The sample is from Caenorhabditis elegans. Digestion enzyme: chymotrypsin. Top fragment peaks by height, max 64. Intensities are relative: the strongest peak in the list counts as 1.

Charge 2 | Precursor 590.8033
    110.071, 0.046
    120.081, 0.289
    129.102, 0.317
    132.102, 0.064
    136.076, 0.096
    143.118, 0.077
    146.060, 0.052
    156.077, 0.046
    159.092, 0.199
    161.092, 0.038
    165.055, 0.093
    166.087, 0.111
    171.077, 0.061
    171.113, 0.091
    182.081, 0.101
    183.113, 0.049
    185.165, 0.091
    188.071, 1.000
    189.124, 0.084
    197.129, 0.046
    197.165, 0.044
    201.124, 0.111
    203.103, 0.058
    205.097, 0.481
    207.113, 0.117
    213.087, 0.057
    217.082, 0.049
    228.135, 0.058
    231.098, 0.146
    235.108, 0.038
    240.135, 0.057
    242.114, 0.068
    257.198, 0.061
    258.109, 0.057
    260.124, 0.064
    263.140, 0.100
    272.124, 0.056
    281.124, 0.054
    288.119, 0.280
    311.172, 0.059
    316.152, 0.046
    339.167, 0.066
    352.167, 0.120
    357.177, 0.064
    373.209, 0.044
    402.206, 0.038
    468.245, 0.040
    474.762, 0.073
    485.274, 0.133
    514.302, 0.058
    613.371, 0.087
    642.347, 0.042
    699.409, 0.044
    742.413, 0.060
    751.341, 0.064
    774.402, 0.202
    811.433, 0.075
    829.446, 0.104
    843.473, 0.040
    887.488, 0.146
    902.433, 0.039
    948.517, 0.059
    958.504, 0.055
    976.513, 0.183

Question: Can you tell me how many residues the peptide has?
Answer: Residues: 9.

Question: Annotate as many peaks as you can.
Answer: y1+ 205.10, imm F 120.08, imm W 159.09, b8+ 976.51, KEQV internal 485.27, y2+ 352.17, b7+ 829.45, b5+ 613.37, b7-H2O+ 811.43, EQV-H2O internal 339.17, EQV internal 357.18, b2+ 257.20, b6+ 742.41, a8+ 948.52, b4+ 514.30, b8-H2O+ 958.50, VES internal 316.15

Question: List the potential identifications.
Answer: KKEQVESFW
Confidence in the match: 0.99